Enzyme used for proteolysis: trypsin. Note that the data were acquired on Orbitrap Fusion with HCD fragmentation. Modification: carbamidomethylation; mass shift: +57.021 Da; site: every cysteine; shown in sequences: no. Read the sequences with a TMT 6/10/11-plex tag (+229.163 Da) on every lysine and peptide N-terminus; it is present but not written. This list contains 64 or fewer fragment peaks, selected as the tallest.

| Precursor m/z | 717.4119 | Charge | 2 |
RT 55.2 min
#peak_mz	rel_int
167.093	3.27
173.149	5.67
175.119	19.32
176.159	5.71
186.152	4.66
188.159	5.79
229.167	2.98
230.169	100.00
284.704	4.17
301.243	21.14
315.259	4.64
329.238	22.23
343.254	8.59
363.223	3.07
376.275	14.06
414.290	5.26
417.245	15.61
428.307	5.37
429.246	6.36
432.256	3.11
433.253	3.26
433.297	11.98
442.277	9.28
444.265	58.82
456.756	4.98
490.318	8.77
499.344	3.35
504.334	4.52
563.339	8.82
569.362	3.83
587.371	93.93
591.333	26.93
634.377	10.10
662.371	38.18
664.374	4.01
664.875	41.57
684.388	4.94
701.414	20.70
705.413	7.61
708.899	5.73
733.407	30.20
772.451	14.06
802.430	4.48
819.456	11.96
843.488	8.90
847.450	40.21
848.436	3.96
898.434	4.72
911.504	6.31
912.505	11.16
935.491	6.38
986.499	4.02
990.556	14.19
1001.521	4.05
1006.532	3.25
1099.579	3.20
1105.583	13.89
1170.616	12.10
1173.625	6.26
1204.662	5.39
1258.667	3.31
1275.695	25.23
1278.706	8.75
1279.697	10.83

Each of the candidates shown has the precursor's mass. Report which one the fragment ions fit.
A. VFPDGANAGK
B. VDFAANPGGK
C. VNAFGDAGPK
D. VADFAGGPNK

VDFAANPGGK, candidate B. How many b and y ions does each candidate match? 6 for A, 16 for B, 3 for C and 10 for D.

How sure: 99%
Interpreted peaks: 376.28 (y1+ +K); 433.30 (y2+ +G); 490.32 (y3+ +G); 587.37 (y4+ +P); 701.41 (y5+ +N); 772.45 (y6+ +A); 843.49 (y7+ +A); 990.56 (y8+ +F); 1105.58 (y9+ +D); 329.24 (b1+ +V); 444.27 (b2+ +D); 591.33 (b3+ +F); 662.37 (b4+ +A); 733.41 (b5+ +A); 847.45 (b6+ +N); 1001.52 (b8+ +PG); 569.36 (y4-H2O+); 684.39 (y5-NH3+); 301.24 (a1+); 563.34 (a3+); 634.38 (a4+); 705.41 (a5+); 819.46 (a6+); 708.90 (precursor-NH3++); 230.17 (whole tag)